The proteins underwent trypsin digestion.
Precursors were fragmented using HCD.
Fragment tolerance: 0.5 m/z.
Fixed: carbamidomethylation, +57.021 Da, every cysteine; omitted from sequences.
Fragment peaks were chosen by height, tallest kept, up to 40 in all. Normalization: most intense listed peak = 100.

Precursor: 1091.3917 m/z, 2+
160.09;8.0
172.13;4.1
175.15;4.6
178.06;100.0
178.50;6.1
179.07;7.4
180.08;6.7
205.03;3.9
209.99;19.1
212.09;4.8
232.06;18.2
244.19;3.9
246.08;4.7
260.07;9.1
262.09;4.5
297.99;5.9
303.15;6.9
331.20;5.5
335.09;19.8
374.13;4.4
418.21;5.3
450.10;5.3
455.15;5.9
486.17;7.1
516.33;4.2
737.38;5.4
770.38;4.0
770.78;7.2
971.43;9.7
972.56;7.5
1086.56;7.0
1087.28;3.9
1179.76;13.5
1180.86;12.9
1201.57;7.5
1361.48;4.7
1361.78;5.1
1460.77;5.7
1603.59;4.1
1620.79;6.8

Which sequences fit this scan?
CVNGMCVCDDAYTGEDCR [secure, 99%]

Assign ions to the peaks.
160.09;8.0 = ?
172.13;4.1 = ?
175.15;4.6 = y1
178.06;100.0 = ?
178.50;6.1 = ?
179.07;7.4 = ?
180.08;6.7 = ?
205.03;3.9 = ?
209.99;19.1 = ?
212.09;4.8 = ?
232.06;18.2 = a2
244.19;3.9 = ?
246.08;4.7 = ?
260.07;9.1 = b2
262.09;4.5 = ?
297.99;5.9 = ?
303.15;6.9 = ?
331.20;5.5 = ?
335.09;19.8 = y2
374.13;4.4 = b3
418.21;5.3 = ?
450.10;5.3 = y3
455.15;5.9 = ?
486.17;7.1 = ?
516.33;4.2 = ?
737.38;5.4 = y6
770.38;4.0 = ?
770.78;7.2 = ?
971.43;9.7 = y8
972.56;7.5 = y8 M+1
1086.56;7.0 = y9
1087.28;3.9 = ?
1179.76;13.5 = ?
1180.86;12.9 = ?
1201.57;7.5 = y10
1361.48;4.7 = y11
1361.78;5.1 = ?
1460.77;5.7 = y12
1603.59;4.1 = ?
1620.79;6.8 = y13